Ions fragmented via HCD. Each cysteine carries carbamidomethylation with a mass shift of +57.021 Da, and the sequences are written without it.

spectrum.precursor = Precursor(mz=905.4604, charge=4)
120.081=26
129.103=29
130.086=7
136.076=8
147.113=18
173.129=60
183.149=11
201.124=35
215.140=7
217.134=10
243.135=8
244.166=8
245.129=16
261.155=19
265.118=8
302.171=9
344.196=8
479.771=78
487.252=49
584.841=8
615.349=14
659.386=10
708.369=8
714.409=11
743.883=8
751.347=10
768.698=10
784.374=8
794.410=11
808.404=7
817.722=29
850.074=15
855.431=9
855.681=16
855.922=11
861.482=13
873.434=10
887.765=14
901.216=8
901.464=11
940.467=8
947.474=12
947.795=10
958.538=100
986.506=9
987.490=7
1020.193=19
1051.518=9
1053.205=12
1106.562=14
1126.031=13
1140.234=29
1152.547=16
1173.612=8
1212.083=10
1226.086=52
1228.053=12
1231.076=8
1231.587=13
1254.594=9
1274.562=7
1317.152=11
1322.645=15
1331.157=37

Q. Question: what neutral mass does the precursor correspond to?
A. Mass (neutral) 3617.812 Da, computed as (m/z − 1.00728) × 4.

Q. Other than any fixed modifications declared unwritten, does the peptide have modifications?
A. None to report.

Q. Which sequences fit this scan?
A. SLTCVTSSHWDRPYSREVAAFPLPFVKPENK
Match probability: 0.99

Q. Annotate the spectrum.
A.
ion	m/z
immonium F	120.08
y1-H2O+	129.10
y1-NH3+	130.09
immonium Y	136.08
y1+	147.11
a2+	173.13
b2+	201.12
int LT	215.14
int FP-CO	217.13
int FP	245.13
y2+	261.16
b3+	302.17
int PFV	344.20
y8++	479.77
y4+	487.25
y10++	584.84
y5+	615.35
y6+	714.41
b20+++	768.70
b21+++	817.72
b22+++	850.07
y29++++	855.43
y29++++ M+1	855.68
y7+	861.48
b23+++	887.77
prec-NH3++++	901.22
prec-NH3++++ M+1	901.46
y8+	958.54
y25+++	986.51
y26+++	1020.19
y27+++	1053.21
y28+++	1106.56
y29+++	1140.23
b20++	1152.55
b21++	1226.09
b11+	1274.56
b23-NH3++	1322.65
b23++	1331.16